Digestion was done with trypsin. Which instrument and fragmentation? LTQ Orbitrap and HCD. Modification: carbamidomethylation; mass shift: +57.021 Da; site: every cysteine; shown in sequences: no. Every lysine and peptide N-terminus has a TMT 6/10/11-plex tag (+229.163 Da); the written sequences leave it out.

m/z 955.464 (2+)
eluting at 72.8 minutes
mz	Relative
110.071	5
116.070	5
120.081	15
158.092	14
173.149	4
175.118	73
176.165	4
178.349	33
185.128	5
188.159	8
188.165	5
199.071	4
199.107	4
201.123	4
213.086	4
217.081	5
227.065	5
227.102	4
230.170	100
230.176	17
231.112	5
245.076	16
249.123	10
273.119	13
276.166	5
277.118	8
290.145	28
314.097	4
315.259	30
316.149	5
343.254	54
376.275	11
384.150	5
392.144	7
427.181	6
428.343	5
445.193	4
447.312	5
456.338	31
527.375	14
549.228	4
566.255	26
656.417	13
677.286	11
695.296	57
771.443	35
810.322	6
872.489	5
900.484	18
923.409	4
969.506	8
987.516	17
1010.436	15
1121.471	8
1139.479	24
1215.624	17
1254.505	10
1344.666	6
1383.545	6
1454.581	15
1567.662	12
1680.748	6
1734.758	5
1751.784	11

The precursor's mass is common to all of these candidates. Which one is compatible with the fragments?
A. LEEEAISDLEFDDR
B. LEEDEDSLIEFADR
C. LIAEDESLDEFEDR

Option: C; peptide: LIAEDESLDEFEDR. Count of matched b and y ions: 4 for A, 4 for B and 21 for C.

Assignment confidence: firm, 99%
Explained peaks: F immonium at 120.081; y_1-17 at 158.092; y_1 at 175.118; int IA at 185.128; int ES-18 at 199.071; int SL at 201.123; int ES at 217.081; int ED-18 at 227.065; tag ion at 230.170; int ED at 245.076; int EF-28 at 249.123; y_2-17 at 273.119; int EF at 277.118; y_2 at 290.145; a_1 at 315.259; int SLD at 316.149; b_1 at 343.254; int DEF at 392.144; a_2 at 428.343; int DESL at 445.193; b_2 at 456.338; b_3 at 527.375; y_4-17 at 549.228; y_4 at 566.255; b_4 at 656.417; y_5-18 at 677.286; y_5 at 695.296; b_5 at 771.443; y_6 at 810.322; a_6 at 872.489; b_6 at 900.484; y_7 at 923.409; b_7-18 at 969.506; b_7 at 987.516; y_8 at 1010.436; y_9-18 at 1121.471; y_9 at 1139.479; b_9 at 1215.624; y_10 at 1254.505; b_10 at 1344.666; y_11 at 1383.545; y_12 at 1454.581; y_13 at 1567.662